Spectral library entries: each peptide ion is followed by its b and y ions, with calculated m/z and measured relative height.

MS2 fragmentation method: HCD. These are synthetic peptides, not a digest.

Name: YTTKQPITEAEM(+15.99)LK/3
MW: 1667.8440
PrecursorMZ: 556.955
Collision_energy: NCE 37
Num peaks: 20
147.113 339 y1
260.197 175 y2
265.118 411 b2
304.160 30 y5 2+
311.663 22 b5 2+
360.190 137 b6 2+
366.166 21 b3
407.232 328 y3
419.205 28 y7 2+
494.261 234 b4
536.275 222 y4
607.312 580 y5
622.320 999 b5
719.372 240 b6
736.355 286 y6
832.456 34 b7
837.402 784 y7
950.486 46 y8
1047.539 296 y9
1175.598 20 y10

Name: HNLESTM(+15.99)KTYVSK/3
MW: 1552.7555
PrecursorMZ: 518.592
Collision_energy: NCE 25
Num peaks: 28
147.113 299 y1
234.145 372 y2
252.109 346 b2
333.213 80 y3
363.213 81 y6 2+
365.193 92 b3
436.731 147 y7 2+
479.227 19 b8 2+
487.255 91 y8 2+
494.236 389 b4
496.277 143 y4
529.750 143 b9 2+
530.771 561 y9 2+
581.268 104 b5
595.292 107 y10 2+
597.324 420 y5
611.282 141 b10 2+
651.834 464 y11 2+
660.816 178 b11 2+
682.315 102 b6
704.332 220 b12 2+
708.856 999 y12 2+
725.419 258 y6
829.351 161 b7
872.455 62 y7
957.446 27 b8
1060.534 23 y9
1189.577 19 y10

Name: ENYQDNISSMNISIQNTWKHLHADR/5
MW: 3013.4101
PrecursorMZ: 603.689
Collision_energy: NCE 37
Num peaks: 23
175.119 999 y1
181.095 87 y3 2+
244.093 302 b2
249.625 83 y4 2+
290.146 170 y2
361.183 206 y3
374.696 114 y6 2+
407.156 179 b3
498.242 472 y4
582.307 197 y9 2+
611.326 402 y5
639.329 303 y10 2+
703.358 322 y11 2+
713.357 84 y18 3+
748.385 606 y6
759.900 299 y12 2+
764.285 103 b6
803.416 795 y13 2+
859.958 165 y14 2+
876.480 260 y7
916.979 157 y15 2+
1062.559 167 y8
1277.650 148 y10

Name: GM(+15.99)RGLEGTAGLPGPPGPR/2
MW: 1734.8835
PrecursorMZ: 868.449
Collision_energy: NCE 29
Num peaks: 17
175.119 129 y1
272.172 70 y2
361.165 148 b3
523.299 148 y5
531.271 66 b5
677.373 776 y7
766.421 230 y16 2+
790.457 132 y8
847.478 291 y9
918.516 292 y10
1019.563 123 y11
1059.525 313 b11
1076.585 999 y12
1205.627 234 y13
1213.599 110 b13
1375.733 454 y15
1561.779 59 b17

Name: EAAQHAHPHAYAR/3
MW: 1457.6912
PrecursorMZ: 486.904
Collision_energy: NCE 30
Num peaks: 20
175.119 70 y1
201.087 143 b2
309.161 394 y5 2+
357.688 999 y6 2+
409.219 124 y3
426.217 185 y7 2+
461.736 163 y8 2+
480.257 675 y4
490.228 16 b9 2+
530.265 541 y9 2+
537.242 18 b5
594.294 44 y10 2+
608.279 82 b6
617.315 253 y5
629.813 384 y11 2+
665.332 83 y12 2+
714.368 688 y6
745.338 117 b7
851.427 199 y7
922.464 74 y8